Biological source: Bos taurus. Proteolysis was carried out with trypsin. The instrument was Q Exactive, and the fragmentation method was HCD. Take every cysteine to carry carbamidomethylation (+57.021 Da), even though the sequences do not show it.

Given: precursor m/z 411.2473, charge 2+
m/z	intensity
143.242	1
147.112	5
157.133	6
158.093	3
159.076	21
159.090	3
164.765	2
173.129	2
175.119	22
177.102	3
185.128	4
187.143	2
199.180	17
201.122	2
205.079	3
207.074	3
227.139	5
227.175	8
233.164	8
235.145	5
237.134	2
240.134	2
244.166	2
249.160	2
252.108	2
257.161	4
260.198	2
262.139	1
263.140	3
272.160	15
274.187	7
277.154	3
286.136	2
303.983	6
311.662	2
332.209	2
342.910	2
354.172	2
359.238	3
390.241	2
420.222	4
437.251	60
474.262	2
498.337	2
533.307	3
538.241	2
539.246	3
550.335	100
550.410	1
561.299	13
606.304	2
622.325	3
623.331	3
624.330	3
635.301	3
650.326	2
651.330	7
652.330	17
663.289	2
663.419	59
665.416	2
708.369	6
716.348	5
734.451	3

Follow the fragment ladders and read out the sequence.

The precursor is at m/z 411.2473, its charge is 2+, and its neutral mass is 820.480 Da.

y ladder, starting at 19.018 for water plus a proton, read from the C-terminus:
y1 175.119: +156.101 = R
y2 274.187: +99.068 = V
y3 437.251: +163.064 = Y
y4 550.335: +113.084 = L/I
y5 663.419: +113.084 = L/I
y6 734.451: +71.032 = A
The gap from the last y ion to the whole peptide (MH+) is 87.04, which corresponds to S

From a start of one proton (1.007), the b ions read from the N-terminal end:
b2 159.076: +158.069 = a gap consistent with A + S, or G + T
b3 272.160: +113.084 = L/I

Assigned peptide SAILYVR, theoretical mass 820.481 Da. The steps do not tell L from I, so the letters chosen there are not shown by the ladders.

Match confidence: near certain
Assignments: 550.335 -> y4 | 437.251 -> y3 | 663.419 -> y5 | 175.119 -> y1 | 159.076 -> b2 | 199.180 -> internal IL-CO | 272.160 -> b3 | 227.175 -> internal IL | 274.187 -> y2 | 157.133 -> internal AI-CO | 235.145 -> internal YV-CO | 257.161 -> y2-NH3 | 420.222 -> y3-NH3 | 185.128 -> internal AI | 533.307 -> y4-NH3 | 158.093 -> y1-NH3 | 277.154 -> internal LY | 263.140 -> internal YV | 734.451 -> y6 | 249.160 -> internal LY-CO | 390.241 -> internal ILY | 244.166 -> a3